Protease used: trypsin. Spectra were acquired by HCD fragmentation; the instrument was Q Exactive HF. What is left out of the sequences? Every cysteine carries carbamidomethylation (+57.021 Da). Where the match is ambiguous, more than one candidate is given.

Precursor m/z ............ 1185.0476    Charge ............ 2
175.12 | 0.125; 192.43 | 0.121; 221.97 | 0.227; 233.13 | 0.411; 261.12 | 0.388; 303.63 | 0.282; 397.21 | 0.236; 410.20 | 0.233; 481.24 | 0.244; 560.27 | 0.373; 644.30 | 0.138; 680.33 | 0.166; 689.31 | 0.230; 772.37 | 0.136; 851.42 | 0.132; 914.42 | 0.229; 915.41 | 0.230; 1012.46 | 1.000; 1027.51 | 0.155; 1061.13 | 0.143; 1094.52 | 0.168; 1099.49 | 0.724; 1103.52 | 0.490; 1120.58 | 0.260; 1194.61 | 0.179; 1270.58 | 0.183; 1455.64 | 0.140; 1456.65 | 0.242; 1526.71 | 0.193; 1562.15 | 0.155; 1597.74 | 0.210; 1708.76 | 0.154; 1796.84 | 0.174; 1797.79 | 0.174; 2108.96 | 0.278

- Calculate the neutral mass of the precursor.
  Neutral mass: 2368.081 Da; formula: (m/z − 1.00728) × 2.

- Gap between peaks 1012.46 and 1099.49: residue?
  Spacing 87.03 -> serine (S), residue mass 87.03.

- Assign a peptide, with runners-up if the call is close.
  YPPSQAQAALQDSPPEEYSYK
Confidence in the match: almost certain, 99%
Not ruled out: none in contention

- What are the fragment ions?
  a2: 233.13
b2: 261.12
y3: 397.21
internal PPSQ: 410.20
internal PPSQA: 481.24
y4: 560.27
b6: 644.30
y5: 689.31
b7: 772.37
b9: 914.42
y7: 915.41
y8: 1012.46
b10: 1027.51
y20-H2O²⁺: 1094.52
y9: 1099.49
y20²⁺: 1103.52
y12: 1455.64
y12 13C: 1456.65
y13: 1526.71
y14: 1597.74
y15-NH3: 1708.76
y16: 1796.84
y19: 2108.96

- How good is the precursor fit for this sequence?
  The m/z should be 1185.0502 in theory, so the error is -2.2 ppm.

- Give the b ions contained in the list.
  b2, b6, b7, b9 and b10.